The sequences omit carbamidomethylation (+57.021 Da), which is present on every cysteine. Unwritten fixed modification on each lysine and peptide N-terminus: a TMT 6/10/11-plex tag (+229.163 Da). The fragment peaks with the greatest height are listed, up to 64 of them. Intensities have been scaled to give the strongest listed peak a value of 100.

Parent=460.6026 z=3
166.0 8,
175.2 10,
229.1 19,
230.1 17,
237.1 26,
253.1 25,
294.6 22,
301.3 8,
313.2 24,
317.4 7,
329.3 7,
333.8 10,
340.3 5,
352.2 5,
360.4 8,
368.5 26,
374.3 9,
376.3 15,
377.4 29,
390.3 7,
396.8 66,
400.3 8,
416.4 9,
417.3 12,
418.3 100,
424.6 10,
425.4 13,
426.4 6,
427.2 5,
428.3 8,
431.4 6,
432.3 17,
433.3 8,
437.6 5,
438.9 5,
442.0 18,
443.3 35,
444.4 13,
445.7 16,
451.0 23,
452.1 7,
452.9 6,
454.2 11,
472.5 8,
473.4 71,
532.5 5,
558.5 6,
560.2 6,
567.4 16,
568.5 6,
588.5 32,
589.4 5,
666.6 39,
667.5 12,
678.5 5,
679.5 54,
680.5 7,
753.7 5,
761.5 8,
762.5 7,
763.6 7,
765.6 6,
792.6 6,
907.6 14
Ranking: {"TSNFLDPK": "99%"}
Formula: C57[13C]8H104N12[15N]2O18; Theoretical neutral mass: 1378.7862 Da; Mass error: -0.2 ppm; Intensity explained: 39%; Bonds covered: 5 of 7; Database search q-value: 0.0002; Protein: Photosystem II extrinsic protein O (psbO, P11472); Taxon: Synechococcus elongatus; Order not fixed by the main ion series: T1-S2, N3-F4
Explained peaks:
b4^2	340.3
y1	376.3
a2	390.3
b5^2	396.8
b2-H2O	400.3
b2	418.3
b6^2	454.2
y2	473.4
y3	588.5
y3 13C	589.4
b4	679.5
b4 13C	680.5
b5	792.6
b6	907.6

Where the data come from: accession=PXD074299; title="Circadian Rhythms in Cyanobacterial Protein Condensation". The sample was prepared from Synechococcus elongatus PCC 7942 = FACHB-805. Proteolysis: trypsin. Instrument and fragmentation method: Orbitrap Fusion Lumos, CID. Low-resolution MS/MS; allow 0.5 m/z on fragment masses.